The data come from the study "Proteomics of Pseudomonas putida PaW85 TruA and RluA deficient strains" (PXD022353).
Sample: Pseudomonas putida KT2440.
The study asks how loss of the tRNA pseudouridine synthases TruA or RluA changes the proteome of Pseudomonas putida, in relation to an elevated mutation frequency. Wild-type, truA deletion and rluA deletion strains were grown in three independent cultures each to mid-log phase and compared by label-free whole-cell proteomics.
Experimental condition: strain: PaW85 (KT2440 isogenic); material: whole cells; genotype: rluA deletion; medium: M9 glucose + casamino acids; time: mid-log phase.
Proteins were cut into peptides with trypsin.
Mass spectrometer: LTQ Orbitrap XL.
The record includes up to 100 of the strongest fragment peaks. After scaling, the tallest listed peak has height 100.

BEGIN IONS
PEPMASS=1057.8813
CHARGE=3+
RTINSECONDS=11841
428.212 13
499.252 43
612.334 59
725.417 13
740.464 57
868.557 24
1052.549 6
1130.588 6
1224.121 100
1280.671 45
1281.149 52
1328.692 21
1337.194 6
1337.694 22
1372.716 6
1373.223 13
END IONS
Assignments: 740.464 [y6]; 868.557 [y7]; 1328.692 [y11]; 1224.121 [y22(2+)]; 1280.671 [y23(2+)]; 1337.194 [y24(2+)]; 1372.716 [y25(2+)]; 428.212 [b5]; 499.252 [b6]; 612.334 [b7]; 725.417 [b8]; 1373.223 [y25(2+) iso1]
Leading candidate: AGDIAALIGMKDVTTGDTLC(+57.02)NADKPIILER
Match probability: 60%
Other candidates: something else (confidence 40%)
Neutral mass: 3170.622 Da